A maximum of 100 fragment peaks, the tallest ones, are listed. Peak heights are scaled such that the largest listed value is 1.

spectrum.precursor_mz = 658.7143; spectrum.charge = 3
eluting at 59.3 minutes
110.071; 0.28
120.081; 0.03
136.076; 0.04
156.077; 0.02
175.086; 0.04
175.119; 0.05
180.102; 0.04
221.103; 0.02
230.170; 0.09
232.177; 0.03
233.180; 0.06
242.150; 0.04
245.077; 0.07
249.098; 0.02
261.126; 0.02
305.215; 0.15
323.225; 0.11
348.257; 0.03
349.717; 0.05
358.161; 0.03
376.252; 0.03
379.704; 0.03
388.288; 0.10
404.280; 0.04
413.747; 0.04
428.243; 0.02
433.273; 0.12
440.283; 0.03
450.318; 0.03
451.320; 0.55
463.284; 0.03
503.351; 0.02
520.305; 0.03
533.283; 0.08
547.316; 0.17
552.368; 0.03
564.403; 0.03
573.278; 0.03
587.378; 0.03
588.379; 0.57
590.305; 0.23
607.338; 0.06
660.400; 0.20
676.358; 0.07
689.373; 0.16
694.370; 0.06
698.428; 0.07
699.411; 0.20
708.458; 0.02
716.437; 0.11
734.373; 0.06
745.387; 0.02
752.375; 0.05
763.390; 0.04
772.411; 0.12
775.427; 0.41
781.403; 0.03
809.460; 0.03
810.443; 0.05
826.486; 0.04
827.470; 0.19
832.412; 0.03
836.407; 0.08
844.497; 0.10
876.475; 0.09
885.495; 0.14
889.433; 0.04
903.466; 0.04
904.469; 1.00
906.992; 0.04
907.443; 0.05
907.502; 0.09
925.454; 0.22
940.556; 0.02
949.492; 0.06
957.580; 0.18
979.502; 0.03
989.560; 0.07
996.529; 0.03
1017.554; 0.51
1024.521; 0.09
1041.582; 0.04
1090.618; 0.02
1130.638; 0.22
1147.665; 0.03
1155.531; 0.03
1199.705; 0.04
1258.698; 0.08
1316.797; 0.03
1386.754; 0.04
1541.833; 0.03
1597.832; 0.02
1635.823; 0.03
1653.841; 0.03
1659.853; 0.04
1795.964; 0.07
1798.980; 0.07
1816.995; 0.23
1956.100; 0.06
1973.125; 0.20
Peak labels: 451.320 y1 +K[TMTpro], 588.379 y2 +H, 716.437 y3 +Q, 844.497 y4 +Q, 957.580 y5 +L, 1199.705 y7 +EI, 433.273 b1 +[TMTpro]-Q, 547.316 b2 +N, 660.400 b3 +L, 775.427 b4 +D, 904.469 b5 +E, 1017.554 b6 +I, 1130.638 b7 +L, 1258.698 b8 +Q, 1386.754 b9 +Q, 698.428 y3-H2O, 699.411 y3-NH3, 826.486 y4-H2O, 827.470 y4-NH3, 940.556 y5-NH3, 876.475 a5, 989.560 a6, 242.150 int LQ, 245.077 int DE, 358.161 int LDE, 110.071 immonium H, 305.215 cleaved tag
Best hit: [TMTpro]-QNLDEILQQHK[TMTpro]
Chance of being right: 99%
Mods: a TMTpro tag on the N-terminus and a TMTpro tag on K11
Calculated mass: 1973.1191 Da
Backbone bonds with an ion: 10 of 10
From protein: Nuclear receptor co-repressor 2 (Ncor2, A0A0G2JU91)
Protein's organism: Rattus norvegicus
Neutral mass: 1973.121 Da
Residues the ladder does not order: none

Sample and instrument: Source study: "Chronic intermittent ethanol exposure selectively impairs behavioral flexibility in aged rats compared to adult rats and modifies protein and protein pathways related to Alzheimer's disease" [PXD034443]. Sample from Rattus norvegicus. Conditions of this sample: material: hippocampus; time: aged (70 weeks old at start); tmt mix: ethanol gavage and water gavage rats; fraction: 4. Cleavage enzyme: trypsin. Instrument used: Q Exactive HF.